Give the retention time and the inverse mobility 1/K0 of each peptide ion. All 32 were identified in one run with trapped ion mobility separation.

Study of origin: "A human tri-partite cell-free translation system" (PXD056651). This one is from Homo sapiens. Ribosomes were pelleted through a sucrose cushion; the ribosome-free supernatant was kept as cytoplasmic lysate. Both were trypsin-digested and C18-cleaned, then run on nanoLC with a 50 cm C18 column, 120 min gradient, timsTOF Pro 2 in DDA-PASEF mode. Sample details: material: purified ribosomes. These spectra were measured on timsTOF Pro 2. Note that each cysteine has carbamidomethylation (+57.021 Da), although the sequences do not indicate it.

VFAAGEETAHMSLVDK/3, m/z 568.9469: 54.2 min, 1/K0 0.866
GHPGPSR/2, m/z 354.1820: 19.9 min, 1/K0 0.700
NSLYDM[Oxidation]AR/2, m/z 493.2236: 22.7 min, 1/K0 0.841
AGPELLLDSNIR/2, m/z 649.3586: 73.1 min, 1/K0 0.944
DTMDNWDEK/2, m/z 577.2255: 33.7 min, 1/K0 0.877
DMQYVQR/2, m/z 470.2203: 23.8 min, 1/K0 0.801
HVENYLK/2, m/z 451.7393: 16.8 min, 1/K0 0.815
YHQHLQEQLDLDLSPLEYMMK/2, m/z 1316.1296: 95.5 min, 1/K0 1.334
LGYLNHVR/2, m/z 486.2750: 27.7 min, 1/K0 0.848
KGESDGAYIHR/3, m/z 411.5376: 10.6 min, 1/K0 0.697
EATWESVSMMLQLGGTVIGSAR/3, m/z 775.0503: 105.0 min, 1/K0 1.009
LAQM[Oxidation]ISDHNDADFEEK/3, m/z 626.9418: 34.0 min, 1/K0 0.855
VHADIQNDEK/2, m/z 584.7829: 11.0 min, 1/K0 0.893
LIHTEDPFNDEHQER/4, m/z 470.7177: 36.0 min, 1/K0 0.783
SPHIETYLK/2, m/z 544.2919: 36.9 min, 1/K0 0.884
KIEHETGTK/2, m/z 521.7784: 2.1 min, 1/K0 0.811
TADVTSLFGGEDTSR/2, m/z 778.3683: 67.6 min, 1/K0 1.007
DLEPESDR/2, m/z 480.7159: 18.2 min, 1/K0 0.794
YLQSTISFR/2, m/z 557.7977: 56.2 min, 1/K0 0.877
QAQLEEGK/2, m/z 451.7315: 10.4 min, 1/K0 0.781
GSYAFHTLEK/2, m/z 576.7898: 32.6 min, 1/K0 0.907
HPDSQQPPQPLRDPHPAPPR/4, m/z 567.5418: 28.4 min, 1/K0 0.882
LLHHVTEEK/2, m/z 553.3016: 9.5 min, 1/K0 0.871
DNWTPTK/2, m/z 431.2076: 23.3 min, 1/K0 0.747
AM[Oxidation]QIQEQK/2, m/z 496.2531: 9.5 min, 1/K0 0.802
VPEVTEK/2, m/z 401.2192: 17.1 min, 1/K0 0.732
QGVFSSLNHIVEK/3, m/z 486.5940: 62.0 min, 1/K0 0.778
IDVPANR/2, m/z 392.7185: 23.0 min, 1/K0 0.739
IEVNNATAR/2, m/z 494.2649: 18.3 min, 1/K0 0.810
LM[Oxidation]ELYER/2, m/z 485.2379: 32.4 min, 1/K0 0.820
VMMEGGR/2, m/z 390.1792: 15.2 min, 1/K0 0.710
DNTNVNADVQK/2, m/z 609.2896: 16.6 min, 1/K0 0.878